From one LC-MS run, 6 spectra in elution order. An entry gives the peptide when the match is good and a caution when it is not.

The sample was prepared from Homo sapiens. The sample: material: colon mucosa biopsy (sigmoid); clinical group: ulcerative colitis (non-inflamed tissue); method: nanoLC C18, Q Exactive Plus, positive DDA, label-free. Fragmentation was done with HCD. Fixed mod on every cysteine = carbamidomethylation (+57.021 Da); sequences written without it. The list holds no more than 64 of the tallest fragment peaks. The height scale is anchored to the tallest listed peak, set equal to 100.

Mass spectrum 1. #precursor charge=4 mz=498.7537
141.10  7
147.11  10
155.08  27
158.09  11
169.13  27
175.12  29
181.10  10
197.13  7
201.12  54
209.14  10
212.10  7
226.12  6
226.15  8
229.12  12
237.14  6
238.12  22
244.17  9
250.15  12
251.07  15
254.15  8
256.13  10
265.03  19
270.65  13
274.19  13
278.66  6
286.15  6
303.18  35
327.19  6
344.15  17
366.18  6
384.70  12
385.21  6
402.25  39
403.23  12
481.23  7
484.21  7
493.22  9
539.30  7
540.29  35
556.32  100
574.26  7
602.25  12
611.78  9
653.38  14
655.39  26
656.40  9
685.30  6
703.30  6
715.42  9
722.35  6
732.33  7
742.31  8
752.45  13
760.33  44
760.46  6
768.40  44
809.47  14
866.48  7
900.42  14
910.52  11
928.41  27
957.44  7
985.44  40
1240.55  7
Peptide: SGDRGETGPAGPTGPVGPVGAR [very strong, 99%]
Modified residues: none; Mass error: +1.8 ppm; Explained intensity: 62%; Backbone bonds with an ion: 14 of 21; Order not shown by the fragments: S1-E6, P9-A10, G20-A21
Interpreted peaks: 175.12 is y_1, 303.18 is y_3, 402.25 is y_4, 250.15 is y_5^2+, 556.32 is y_6, 278.66 is y_6^2+, 655.39 is y_7, 752.45 is y_8, 809.47 is y_9, 910.52 is y_10, 602.25 is b_6, 703.30 is b_7, 760.33 is b_8, 928.41 is b_10, 985.44 is b_11, 493.22 is b_11^2+, 1240.55 is b_14, 158.09 is y_1-NH3, 286.15 is y_3-NH3, 539.30 is y_6-NH3, 685.30 is b_7-H2O, 742.31 is b_8-H2O, 484.21 is b_11-H2O^2+, 611.78 is b_14-H2O^2+, 574.26 is a_6, 732.33 is a_8, 900.42 is a_10, 957.44 is a_11, 155.08 is int. GP, 169.13 is int. PV-CO, 197.13 is int. PV, 226.12 is int. GPA, 238.12 is int. TGP-H2O, 254.15 is int. GPV, 256.13 is int. TGP

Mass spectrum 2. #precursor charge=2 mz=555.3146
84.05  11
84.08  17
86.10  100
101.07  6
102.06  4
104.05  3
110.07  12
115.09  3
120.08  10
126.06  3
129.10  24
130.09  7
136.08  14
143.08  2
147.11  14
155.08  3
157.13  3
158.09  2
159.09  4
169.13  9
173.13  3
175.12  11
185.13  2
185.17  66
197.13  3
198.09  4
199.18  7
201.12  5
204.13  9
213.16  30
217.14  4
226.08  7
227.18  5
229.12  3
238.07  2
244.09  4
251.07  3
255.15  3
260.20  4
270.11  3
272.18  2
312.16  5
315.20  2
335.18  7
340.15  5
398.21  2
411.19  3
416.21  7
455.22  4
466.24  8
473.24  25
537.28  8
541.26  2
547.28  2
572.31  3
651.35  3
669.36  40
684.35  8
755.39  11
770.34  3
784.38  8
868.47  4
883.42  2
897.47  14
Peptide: VILDPVGPDGK [very strong, 99%]
Modified residues: none; Mass error: +1.6 ppm; Explained intensity: 69%; Backbone bonds with an ion: 8 of 10; Order not shown by the fragments: V1-I2, P8-D9
Interpreted peaks: 147.11 is y_1, 204.13 is y_2, 416.21 is y_4, 473.24 is y_5, 572.31 is y_6, 669.36 is y_7, 335.18 is y_7^2+, 784.38 is y_8, 897.47 is y_9, 213.16 is b_2, 129.10 is y_1-H2O, 130.09 is y_1-NH3, 398.21 is y_4-H2O, 455.22 is y_5-H2O, 651.35 is y_7-H2O, 185.17 is a_2, 155.08 is int. GP, 169.13 is int. PV-CO, 197.13 is int. PV, 199.18 is int. IL-CO, 201.12 is int. LD-CO, 227.18 is int. IL, 229.12 is int. LD, 270.11 is int. GPD, 312.16 is int. DPV, 84.08 is imm. K-NH3, 86.10 is imm. L/I

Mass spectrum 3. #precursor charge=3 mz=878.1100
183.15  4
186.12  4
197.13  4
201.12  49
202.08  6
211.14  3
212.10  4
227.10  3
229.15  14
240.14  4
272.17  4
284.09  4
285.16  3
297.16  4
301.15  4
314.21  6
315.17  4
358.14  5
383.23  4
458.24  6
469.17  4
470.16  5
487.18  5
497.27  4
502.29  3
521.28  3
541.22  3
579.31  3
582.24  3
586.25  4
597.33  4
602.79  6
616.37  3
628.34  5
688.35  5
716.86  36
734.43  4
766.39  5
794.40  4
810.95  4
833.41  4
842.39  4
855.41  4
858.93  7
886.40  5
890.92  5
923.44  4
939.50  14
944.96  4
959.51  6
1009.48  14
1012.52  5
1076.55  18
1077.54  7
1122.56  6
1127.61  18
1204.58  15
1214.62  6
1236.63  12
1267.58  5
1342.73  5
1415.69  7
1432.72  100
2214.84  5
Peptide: SLLSNVEGDNAVPMQHNNRPTQPL with an M+1 precursor [strong, 90%]
Modified residues: none; Explained intensity: 60%; Backbone bonds with an ion: 10 of 23; Order not shown by the fragments: S1-L2, S4-V6, G8-D9, N10-A11, P13-Q15, N17-Q22, P23-L24
Interpreted peaks: 229.15 is y_2, 939.50 is y_8, 1076.55 is y_9, 1432.72 is y_12, 716.86 is y_12^2+, 766.39 is y_13^2+, 858.93 is y_15^2+, 944.96 is y_17^2+, 1009.48 is y_18^2+, 201.12 is b_2, 314.21 is b_3, 211.14 is y_2-H2O, 1415.69 is y_12-NH3, 383.23 is b_4-H2O, 497.27 is b_5-H2O, 597.33 is b_6-NH3, 197.13 is int. VP, 202.08 is int. SN, 285.16 is int. NAV, 297.16 is int. LSN-H2O, 301.15 is int. SNV, 315.17 is int. LSN, 358.14 is int. GDNA

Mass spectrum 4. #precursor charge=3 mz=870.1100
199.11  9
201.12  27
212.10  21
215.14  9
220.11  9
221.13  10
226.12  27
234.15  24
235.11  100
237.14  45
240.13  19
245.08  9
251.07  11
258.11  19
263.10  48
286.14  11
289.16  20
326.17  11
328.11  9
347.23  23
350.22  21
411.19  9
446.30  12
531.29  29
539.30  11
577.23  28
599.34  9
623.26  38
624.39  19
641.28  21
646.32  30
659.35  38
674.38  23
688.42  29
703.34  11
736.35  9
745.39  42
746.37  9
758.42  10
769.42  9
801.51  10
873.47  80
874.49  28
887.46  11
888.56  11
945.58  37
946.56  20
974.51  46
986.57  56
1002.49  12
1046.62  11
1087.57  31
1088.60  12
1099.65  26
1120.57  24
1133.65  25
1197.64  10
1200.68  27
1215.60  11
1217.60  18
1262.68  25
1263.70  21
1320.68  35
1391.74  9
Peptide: DFENASKPQSIQESTGSIIEVLSK with an M+1 precursor [moderate, 80%]; alternatively DFENASKPQSIQ[Deamidated]ESTGSIIEVLSK [very weak, 10%]
Interpreted peaks, taking the likeliest candidate: 234.15 is y_2, 347.23 is y_3, 446.30 is y_4, 688.42 is y_6, 801.51 is y_7, 945.58 is y_9, 1046.62 is y_10, 1133.65 is y_11, 1262.68 is y_12, 263.10 is b_2, 577.23 is b_5, 1217.60 is b_11, 215.14 is y_4-NH3^2+, 235.11 is a_2

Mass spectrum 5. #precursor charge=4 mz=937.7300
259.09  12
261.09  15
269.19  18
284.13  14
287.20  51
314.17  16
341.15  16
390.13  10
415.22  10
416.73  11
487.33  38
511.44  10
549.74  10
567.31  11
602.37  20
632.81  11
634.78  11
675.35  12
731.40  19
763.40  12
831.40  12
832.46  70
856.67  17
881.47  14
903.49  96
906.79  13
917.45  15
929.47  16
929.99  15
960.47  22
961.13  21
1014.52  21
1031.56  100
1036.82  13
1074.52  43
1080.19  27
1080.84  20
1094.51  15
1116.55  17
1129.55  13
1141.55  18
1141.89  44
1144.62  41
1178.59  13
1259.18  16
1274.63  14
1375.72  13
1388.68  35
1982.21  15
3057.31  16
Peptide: [Acetyl]-KRALETQMEEMKTQLEELEDELQATEDAKLR [strong, 90%]
Modified residues: acetylation on the N-terminus; Mass error: +15.1 ppm; Explained intensity: 49%; Backbone bonds with an ion: 11 of 30; Order not shown by the fragments: K1-E5, T6-Q7, M8-E9, E10-E19, D20-E21, A28-R31
Interpreted peaks: 487.33 is y_4, 602.37 is y_5, 731.40 is y_6, 832.46 is y_7, 416.73 is y_7^2+, 903.49 is y_8, 1031.56 is y_9, 1144.62 is y_10, 1388.68 is y_12, 960.47 is y_24^3+, 1036.82 is y_26^3+, 1129.55 is b_9, 1014.52 is y_9-NH3, 259.09 is int. EE, 261.09 is int. ME, 314.17 is int. ALE, 415.22 is int. ALET

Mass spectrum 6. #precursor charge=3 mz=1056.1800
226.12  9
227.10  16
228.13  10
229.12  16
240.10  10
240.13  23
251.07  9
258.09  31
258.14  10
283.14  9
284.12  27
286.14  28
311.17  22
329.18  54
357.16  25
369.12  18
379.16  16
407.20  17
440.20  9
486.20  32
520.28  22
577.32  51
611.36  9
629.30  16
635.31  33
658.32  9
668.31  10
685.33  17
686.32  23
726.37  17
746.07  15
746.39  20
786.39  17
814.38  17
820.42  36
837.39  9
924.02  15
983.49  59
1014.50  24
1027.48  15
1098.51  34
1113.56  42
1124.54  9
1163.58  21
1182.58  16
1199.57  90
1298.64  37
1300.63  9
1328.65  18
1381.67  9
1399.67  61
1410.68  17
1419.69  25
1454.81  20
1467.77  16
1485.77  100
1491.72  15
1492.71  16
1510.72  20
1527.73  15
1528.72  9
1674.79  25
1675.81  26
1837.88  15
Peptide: AKEPCVESLVSQYFQTVTDYGKDLMEK with an M+1 precursor [strong, 90%]
Modified residues: only the fixed ones; Explained intensity: 61%; Backbone bonds with an ion: 17 of 26; Order not shown by the fragments: A1-E3, P4-V6, S8-L9, S11-Q12, G21-K22, M25-K27
Interpreted peaks: 407.20 is y_3, 520.28 is y_4, 635.31 is y_5, 820.42 is y_7, 983.49 is y_8, 1098.51 is y_9, 1199.57 is y_10, 1298.64 is y_11, 1399.67 is y_12, 1527.73 is y_13, 1674.79 is y_14, 1837.88 is y_15, 329.18 is b_3, 685.33 is b_6, 814.38 is b_7, 1014.50 is b_9, 1113.56 is b_10, 1328.65 is b_12, 1491.72 is b_13, 258.14 is y_2-H2O, 746.39 is y_6-NH3, 1381.67 is y_12-H2O, 1510.72 is y_13-NH3, 1124.54 is y_19-NH3^2+, 1410.68 is y_24-NH3^2+, 311.17 is b_3-H2O, 668.31 is b_6-NH3, 1182.58 is b_11-H2O, 227.10 is int. EP, 229.12 is int. VE, 357.16 is int. PCV, 379.16 is int. SQY, 486.20 is int. EPCV, 686.32 is int. PCVESL, 1492.71 is b_13 isotope